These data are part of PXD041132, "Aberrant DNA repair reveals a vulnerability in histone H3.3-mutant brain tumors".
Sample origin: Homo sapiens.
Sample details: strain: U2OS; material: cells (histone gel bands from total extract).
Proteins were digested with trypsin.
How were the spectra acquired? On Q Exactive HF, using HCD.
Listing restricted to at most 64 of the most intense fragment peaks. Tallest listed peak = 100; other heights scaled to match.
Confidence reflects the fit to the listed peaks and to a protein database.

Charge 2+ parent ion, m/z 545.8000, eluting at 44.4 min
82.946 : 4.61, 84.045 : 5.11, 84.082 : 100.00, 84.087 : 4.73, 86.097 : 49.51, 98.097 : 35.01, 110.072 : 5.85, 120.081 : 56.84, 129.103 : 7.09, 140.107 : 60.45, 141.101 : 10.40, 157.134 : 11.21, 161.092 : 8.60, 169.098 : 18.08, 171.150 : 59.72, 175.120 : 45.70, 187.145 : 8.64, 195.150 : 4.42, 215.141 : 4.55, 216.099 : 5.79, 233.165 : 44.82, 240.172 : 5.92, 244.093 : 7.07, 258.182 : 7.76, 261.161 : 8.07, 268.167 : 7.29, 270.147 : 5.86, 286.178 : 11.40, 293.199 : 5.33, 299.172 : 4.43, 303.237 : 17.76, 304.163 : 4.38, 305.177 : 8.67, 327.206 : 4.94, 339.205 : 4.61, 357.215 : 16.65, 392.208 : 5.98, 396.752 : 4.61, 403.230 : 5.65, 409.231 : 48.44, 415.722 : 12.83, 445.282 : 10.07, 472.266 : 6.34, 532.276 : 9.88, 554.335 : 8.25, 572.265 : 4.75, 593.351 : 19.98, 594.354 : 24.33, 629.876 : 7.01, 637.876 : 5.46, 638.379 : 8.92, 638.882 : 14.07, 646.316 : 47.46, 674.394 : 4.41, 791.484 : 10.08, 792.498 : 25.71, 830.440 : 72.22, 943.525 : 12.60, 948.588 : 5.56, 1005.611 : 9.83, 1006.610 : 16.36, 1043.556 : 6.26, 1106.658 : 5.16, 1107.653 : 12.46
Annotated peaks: imm E-H2O at 84.045; imm L/I at 86.097; imm F at 120.081; y1 at 175.120; a2 at 233.165; b2 at 261.161; y2 at 304.163; y3 at 403.230; y6++ at 415.722; b3 at 445.282; y7++ at 472.266; y4 at 532.276; y5 at 646.316; y6 at 830.440; y7 at 943.525
Peptide call: FLK[Propionyl]NEVER - 0.90
Chemical formula: C49H79N13O15; Theoretical neutral mass: 1089.5819 Da; Cleavages seen: 7 of 7; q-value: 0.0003; Organism: Homo sapiens; Measured neutral mass: 1089.585 Da